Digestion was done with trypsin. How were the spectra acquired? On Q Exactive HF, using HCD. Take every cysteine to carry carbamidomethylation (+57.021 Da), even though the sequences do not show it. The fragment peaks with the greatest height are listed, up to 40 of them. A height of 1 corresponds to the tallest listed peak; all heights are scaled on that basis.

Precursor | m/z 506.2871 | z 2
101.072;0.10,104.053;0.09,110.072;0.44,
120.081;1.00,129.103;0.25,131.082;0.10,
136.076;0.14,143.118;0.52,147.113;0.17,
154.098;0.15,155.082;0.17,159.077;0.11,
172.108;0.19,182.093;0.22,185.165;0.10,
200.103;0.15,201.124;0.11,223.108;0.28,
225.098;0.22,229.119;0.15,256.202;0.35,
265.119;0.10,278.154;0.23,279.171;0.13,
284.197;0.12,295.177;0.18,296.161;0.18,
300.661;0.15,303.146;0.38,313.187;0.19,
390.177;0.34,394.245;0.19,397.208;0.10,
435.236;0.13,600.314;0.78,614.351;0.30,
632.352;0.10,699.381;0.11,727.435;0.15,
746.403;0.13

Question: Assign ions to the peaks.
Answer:
- 303.146: y2
- 390.177: y3
- 600.314: y5
- 300.661: y5^2
- 699.381: y6
- 200.103: b2
- 313.187: b3
- 182.093: b2-H2O
- 295.177: b3-H2O
- 296.161: b3-NH3
- 394.245: b4-H2O
- 101.072: a1
- 172.108: a2
- 201.124: IS internal
- 225.098: SH internal
- 284.197: ALV internal
- 435.236: PISH internal
- 110.072: H immonium
- 120.081: F immonium

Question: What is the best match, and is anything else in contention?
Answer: QALVPISHF, 99%

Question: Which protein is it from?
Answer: Scavenger receptor cysteine-rich type 1 protein M130-like (LOC116306028, A0A6P8IWY9, Actinia tenebrosa), residues 972 to 980; it is shared, with other genes numbering 5.

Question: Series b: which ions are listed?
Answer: b2 and b3.

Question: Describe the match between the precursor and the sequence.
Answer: Since the calculated m/z is 506.2847, the error works out to +4.7 ppm.

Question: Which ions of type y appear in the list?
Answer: y2, y3, y5 and y6.